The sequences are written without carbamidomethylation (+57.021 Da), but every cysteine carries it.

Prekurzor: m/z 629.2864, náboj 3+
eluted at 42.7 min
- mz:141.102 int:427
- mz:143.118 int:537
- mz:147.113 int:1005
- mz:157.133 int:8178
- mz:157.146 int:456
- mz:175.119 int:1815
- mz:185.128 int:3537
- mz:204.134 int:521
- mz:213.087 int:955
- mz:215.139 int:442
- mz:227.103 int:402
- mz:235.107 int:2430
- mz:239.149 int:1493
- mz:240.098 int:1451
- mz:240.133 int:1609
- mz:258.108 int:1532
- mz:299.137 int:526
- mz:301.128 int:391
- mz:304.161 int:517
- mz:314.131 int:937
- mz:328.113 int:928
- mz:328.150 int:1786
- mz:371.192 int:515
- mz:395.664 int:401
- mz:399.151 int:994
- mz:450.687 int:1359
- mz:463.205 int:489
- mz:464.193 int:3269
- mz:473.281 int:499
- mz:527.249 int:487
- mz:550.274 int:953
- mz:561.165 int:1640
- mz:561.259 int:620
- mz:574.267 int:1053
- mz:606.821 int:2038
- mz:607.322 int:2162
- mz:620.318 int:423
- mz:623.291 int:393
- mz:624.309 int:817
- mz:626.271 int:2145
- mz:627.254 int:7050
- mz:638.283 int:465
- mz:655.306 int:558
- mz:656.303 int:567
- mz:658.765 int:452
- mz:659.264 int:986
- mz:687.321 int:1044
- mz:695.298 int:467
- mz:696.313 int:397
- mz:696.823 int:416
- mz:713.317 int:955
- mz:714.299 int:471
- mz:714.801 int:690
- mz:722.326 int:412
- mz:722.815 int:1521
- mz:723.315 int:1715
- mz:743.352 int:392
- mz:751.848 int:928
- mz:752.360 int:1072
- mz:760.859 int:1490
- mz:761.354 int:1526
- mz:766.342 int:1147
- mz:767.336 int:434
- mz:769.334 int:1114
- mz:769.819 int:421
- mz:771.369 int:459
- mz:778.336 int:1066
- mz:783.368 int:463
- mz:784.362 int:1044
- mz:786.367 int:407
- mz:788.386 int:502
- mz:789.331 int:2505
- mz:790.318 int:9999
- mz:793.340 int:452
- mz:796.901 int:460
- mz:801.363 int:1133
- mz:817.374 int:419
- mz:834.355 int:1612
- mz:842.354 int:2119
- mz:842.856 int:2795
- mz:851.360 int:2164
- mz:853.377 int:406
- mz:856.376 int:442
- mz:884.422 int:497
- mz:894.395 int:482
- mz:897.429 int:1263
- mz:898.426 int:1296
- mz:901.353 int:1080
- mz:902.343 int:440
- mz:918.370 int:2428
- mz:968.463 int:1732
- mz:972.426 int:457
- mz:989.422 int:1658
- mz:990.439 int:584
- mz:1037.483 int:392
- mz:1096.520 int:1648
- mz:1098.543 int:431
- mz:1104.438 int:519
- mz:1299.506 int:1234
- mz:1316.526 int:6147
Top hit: ALEQKPDDAQYYCQ(+0.98)R
Probability correct: 99%
Formula: C80H120N22O29S
Matched intensity: 58%
Bond coverage: 11 of 14
Species: Homo sapiens
Measured neutral mass: 1884.837 Da
Fragment assignments: y5+ = 790.318, a2+ = 157.133, y4+ = 627.254, y10+ = 1316.526, b2+ = 185.128, y3+ = 464.193, y13-NH3++ = 842.856, y6+ = 918.370, y13++ = 851.360, y13-H2O++ = 842.354, y1+ = 175.119, b9+ = 968.463, y11++ M+1 = 723.315, y7+ = 989.422, b10+ = 1096.520, int EQ = 258.108, y11++ = 722.815, int EQ-H2O = 240.098, b8+ M+1 = 898.426, b8+ = 897.429, y10-NH3+ = 1299.506, y6-NH3+ = 901.353, y12-NH3++ = 778.336, int PDDA = 399.151, int PD = 213.087, y4++ = 314.131, int PDD = 328.113, y11-NH3++ M+1 = 714.801, y8+ = 1104.438, y2+ = 304.161, int LEQ = 371.192, y11-NH3++ = 714.299, y10++ = 658.765, b14++ = 856.376, y5++ = 395.664, precursor-H2O+++ = 623.291

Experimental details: Sample from Homo sapiens. Sample details: strain: NB4; material: cells; medium: RPMI-1640; method: label-free nanoLC-MS/MS, Q Exactive, Top10 HCD. The digest was prepared with trypsin. Fragmentation | HCD.